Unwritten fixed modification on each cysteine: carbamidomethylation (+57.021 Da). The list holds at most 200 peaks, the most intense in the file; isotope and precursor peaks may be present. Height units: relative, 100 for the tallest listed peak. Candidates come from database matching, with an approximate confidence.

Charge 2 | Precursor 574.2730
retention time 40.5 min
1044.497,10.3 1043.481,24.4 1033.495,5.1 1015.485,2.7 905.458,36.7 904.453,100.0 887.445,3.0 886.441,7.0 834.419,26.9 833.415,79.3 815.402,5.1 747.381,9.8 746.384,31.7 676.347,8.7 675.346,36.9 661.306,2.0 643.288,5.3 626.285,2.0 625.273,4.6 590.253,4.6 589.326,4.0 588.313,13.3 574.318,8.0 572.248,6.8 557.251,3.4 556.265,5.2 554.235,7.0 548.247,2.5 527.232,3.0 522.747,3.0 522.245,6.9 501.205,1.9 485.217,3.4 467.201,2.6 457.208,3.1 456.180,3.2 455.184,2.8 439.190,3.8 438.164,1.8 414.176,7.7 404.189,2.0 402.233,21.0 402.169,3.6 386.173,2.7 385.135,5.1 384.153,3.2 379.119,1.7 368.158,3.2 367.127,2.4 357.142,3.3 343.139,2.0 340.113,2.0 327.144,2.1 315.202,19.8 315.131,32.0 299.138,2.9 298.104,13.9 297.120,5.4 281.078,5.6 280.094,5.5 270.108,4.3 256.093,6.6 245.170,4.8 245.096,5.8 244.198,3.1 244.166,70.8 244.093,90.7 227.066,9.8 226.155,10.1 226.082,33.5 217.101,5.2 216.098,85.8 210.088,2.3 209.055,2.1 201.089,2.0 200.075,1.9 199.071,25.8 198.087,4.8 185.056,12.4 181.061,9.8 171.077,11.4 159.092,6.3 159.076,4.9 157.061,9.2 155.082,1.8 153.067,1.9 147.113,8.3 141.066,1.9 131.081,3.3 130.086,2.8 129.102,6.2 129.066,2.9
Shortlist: {"NEASASWSAPK": "99%"}
Modifications: none
Formula: C49H74N14O18
Calculated mass: 1146.5306 Da
Mass error: +0.8 ppm
Explained intensity: 75%
Cleavages seen: 10 of 10
Organism: Ramazzottius varieornatus
Observed mass: 1146.531 Da
Residues the ladder does not order: none
Fragment ions:
904.453 y9
244.093 b2
216.098 a2
833.415 y8
244.166 y2
675.346 y6
905.458 y9 iso1
226.082 b2-H2O
315.131 b3
746.384 y7
834.419 y8 iso1
402.233 y4
315.202 y3
298.104 b3-NH3
588.313 y5
226.155 y2-H2O
747.381 y7 iso1
227.066 b2-NH3
676.347 y6 iso1
147.113 y1
886.441 y9-H2O
159.092 Imm-W
129.102 y1-H2O
245.096 b2 iso1
297.120 b3-H2O
217.101 a2 iso1
815.402 y8-H2O
1033.495 y10
385.135 b4-NH3
159.076 internal AS
245.170 y2 iso1
131.081 internal AS-CO
384.153 b4-H2O
887.445 y9-H2O iso1
130.086 y1-NH3
455.184 b5-H2O
1015.485 y10-H2O
201.089 internal EA
141.066 internal AS-H2O

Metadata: Species in the dataset: Ramazzottius varieornatus and Hypsibius exemplaris. Conditions of this sample: material: storage cells; treatment: starved 48 h. The proteins had been digested by trypsin. These are HCD spectra acquired on Orbitrap Exploris 480.